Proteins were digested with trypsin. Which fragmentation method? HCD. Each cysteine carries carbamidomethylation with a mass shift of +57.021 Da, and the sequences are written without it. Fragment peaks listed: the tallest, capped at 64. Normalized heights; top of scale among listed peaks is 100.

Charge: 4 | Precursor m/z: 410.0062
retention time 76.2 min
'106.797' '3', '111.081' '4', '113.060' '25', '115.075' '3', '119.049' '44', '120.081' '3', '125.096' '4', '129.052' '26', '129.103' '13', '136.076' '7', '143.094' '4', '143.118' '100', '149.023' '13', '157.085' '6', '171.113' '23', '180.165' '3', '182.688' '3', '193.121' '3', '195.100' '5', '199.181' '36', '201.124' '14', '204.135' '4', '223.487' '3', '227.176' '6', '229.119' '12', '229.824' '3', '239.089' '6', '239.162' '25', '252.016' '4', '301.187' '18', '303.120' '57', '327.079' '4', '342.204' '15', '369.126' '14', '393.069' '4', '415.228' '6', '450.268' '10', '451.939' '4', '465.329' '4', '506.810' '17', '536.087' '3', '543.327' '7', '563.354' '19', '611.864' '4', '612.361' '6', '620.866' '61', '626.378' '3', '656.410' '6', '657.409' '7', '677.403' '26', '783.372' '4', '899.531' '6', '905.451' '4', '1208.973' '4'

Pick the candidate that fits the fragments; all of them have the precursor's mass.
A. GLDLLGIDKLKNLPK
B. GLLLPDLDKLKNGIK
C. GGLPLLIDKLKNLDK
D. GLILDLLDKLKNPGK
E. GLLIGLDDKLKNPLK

D, GLILDLLDKLKNPGK.

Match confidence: firm
Fragment assignments:
- y2, 204.135
- y3, 301.187
- y4, 415.228
- y5, 543.327
- y6, 656.410
- y8, 899.531
- y8 2+, 450.268
- y9 2+, 506.810
- y10 2+, 563.354
- y11 2+, 620.866
- y12 2+, 677.403
- y12 3+, 451.939
- b2, 171.113
- y1-H2O, 129.103
- y11-H2O 2+, 611.864
- y11-NH3 2+, 612.361
- a2, 143.118
- internal LI-CO, 199.181
- internal LD-CO, 201.124
- internal LI, 227.176
- internal LD, 229.119
- internal ILD, 342.204